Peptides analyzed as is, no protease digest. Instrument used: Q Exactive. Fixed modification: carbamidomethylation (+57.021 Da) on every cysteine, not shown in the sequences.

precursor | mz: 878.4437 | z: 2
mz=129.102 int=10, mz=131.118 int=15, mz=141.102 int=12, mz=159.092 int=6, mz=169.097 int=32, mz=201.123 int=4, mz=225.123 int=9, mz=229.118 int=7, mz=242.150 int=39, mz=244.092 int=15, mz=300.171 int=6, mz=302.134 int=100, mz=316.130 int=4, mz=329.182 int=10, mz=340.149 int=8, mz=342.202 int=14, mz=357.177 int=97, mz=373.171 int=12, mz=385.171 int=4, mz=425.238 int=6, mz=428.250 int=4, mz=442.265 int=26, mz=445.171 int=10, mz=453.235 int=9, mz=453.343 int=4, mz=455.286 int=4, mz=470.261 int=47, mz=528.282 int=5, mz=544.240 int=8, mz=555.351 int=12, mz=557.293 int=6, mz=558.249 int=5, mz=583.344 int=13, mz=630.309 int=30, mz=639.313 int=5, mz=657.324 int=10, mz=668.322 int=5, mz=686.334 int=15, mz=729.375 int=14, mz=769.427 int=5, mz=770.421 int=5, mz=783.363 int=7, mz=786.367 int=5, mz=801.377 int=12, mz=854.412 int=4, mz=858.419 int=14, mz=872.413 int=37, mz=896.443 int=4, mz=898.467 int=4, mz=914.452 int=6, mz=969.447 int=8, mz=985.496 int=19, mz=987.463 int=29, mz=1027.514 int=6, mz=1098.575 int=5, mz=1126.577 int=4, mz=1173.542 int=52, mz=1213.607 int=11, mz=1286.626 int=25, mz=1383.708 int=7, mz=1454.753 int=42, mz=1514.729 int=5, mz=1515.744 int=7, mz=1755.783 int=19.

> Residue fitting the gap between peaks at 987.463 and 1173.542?
A gap of 186.079 fits tryptophan (W), residue mass 186.079.

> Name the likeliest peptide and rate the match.
1. LQDILWEEVKEAPAD, 99%

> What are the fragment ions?
141.102 -> internal AP-CO | 159.092 -> immonium W | 169.097 -> internal AP | 201.123 -> internal DI-CO | 225.123 -> b2-NH3 | 229.118 -> internal DI | 242.150 -> b2 | 244.092 -> internal QD | 300.171 -> internal LW | 302.134 -> y3 | 316.130 -> internal WE | 329.182 -> a3 | 340.149 -> b3-NH3 | 342.202 -> internal DIL | 357.177 -> b3 | 373.171 -> y4 | 428.250 -> internal VKEA | 442.265 -> a4 | 445.171 -> internal WEE | 453.235 -> b4-NH3 | 470.261 -> b4 | 528.282 -> internal DILW | 544.240 -> internal WEEV | 555.351 -> a5 | 583.344 -> b5 | 630.309 -> y6 | 729.375 -> y7 | 769.427 -> b6 | 858.419 -> y8 | 898.467 -> b7 | 969.447 -> y9-H2O | 987.463 -> y9 | 1027.514 -> b8 | 1098.575 -> a9 | 1126.577 -> b9 | 1173.542 -> y10 | 1286.626 -> y11 | 1383.708 -> b11 | 1454.753 -> b12 | 1514.729 -> y13 | 1515.744 -> y13 M+1

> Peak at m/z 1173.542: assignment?
m/z 1173.542 = y10; the last 10 residues (WEEVKEAPAD), charge 1+.